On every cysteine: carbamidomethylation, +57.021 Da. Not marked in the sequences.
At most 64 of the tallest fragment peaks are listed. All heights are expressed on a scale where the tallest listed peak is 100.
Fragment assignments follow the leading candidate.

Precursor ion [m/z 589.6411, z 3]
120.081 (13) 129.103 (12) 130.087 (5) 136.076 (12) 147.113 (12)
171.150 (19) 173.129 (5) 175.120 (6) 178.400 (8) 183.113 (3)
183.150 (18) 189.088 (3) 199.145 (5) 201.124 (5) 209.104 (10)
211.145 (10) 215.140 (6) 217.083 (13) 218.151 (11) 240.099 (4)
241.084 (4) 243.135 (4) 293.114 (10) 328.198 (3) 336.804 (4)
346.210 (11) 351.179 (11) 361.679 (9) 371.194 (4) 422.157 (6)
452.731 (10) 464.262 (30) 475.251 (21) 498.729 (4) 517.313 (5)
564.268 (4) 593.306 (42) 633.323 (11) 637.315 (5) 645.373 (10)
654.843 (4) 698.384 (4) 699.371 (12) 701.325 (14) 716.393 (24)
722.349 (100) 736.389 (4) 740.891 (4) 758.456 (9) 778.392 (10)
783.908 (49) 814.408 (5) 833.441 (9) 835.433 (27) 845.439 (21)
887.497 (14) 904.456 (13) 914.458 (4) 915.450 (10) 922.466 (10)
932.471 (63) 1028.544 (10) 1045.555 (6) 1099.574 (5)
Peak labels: y(1)+ (147.113), y(2)+ (218.151), y(3)+ (346.210), y(4)+ (475.251), y(6)+ (716.393), y(7)+ (845.439), y(8)+ (932.471), y(9)+ (1045.555), b(2)+ (209.104), b(4)+ (351.179), b(5)+ (464.262), b(6)+ (593.306), b(7)+ (722.349), b(7)++ (361.679), b(8)+ (835.433), b(9)+ (922.466), y(1)-H2O+ (129.103), y(1)-NH3+ (130.087), y(2)-NH3+ (201.124), y(3)-H2O+ (328.198), y(6)-H2O+ (698.384), y(6)-NH3+ (699.371), y(8)-H2O+ (914.458), y(8)-NH3+ (915.450), b(9)-H2O+ (904.456), b(9)-H2O++ (452.731), int(SE-CO) (189.088), int(LE-CO) (215.140), int(SE) (217.083), int(LE) (243.135), int(EQL) (371.194)
Candidate: HAAALEELSEQLEQAK - near certain, 99%
Molecular formula: C75H123N21O28
Calculated mass: 1765.8846 Da
Mass error: +9.5 ppm
Intensity explained: 63%
Cleavages seen: 12 of 15
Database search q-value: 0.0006
Neutral mass: 1765.901 Da

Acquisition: Sampled organism(s): Sus scrofa domesticus. Porcine IPEC-J2 cells overexpressing Flag-tagged BIRC6-236aa were infected with the virus. Lysates were immunoprecipitated with anti-Flag or control IgG in two replicates to identify interacting proteins, and one run analysed BIRC6-236aa peptides. Sample conditions: strain: IPEC-J2; material: cells; genotype: overexpression of Flag-BIRC6-236aa; treatment: TGEV infection; dose: 1 MOI; time: 12 h after infection; extract: anti-Flag immunoprecipitate. Digestion of the proteins employed trypsin. How were the spectra acquired? On Orbitrap Fusion Lumos, using HCD.